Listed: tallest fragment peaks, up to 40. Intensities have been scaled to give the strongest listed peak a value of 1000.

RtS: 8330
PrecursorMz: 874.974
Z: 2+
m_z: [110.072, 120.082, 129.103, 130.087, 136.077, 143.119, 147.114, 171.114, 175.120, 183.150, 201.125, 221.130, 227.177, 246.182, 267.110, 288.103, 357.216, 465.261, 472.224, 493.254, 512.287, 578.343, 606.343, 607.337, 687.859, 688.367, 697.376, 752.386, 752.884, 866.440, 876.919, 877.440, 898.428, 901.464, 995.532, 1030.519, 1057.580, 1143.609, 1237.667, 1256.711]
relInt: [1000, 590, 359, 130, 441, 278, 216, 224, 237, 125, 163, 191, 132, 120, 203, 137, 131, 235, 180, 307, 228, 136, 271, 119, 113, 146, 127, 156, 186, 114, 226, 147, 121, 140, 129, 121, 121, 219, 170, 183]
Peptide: GIANHLIEFLEHEVK - 99%
Mods: none
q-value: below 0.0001
Protein match: Acetyl-CoA hydrolase (ACH1, P83773)
Taxon: Candida albicans
Order not shown by the fragments: G1-I2, A3-N4, L10-E11
Peak identities:
m/z 110.072: imm. H
m/z 120.082: imm. F
m/z 129.103: y1-H2O
m/z 130.087: y1-NH3
m/z 143.119: a2
m/z 147.114: y1
m/z 171.114: b2
m/z 227.177: LI internal
m/z 246.182: y2
m/z 267.110: EH internal
m/z 357.216: y3-H2O
m/z 465.261: a5
m/z 493.254: b5
m/z 512.287: y4
m/z 578.343: a6
m/z 606.343: b6
m/z 687.859: b12^2
m/z 688.367: y11-H2O^2
m/z 697.376: y11^2
m/z 752.386: b13^2
m/z 752.884: b13^2 isotope
m/z 866.440: parent-NH3^2
m/z 901.464: y7
m/z 995.532: b9
m/z 1030.519: y8
m/z 1143.609: y9
m/z 1237.667: b11
m/z 1256.711: y10

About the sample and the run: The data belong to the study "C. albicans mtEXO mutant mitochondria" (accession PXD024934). The biological material was derived from Candida albicans. The sample: material: isolated mitochondria; extract: FASP trypsin digest. The protease here was trypsin. Recorded with HCD fragmentation (instrument: LTQ Orbitrap Elite).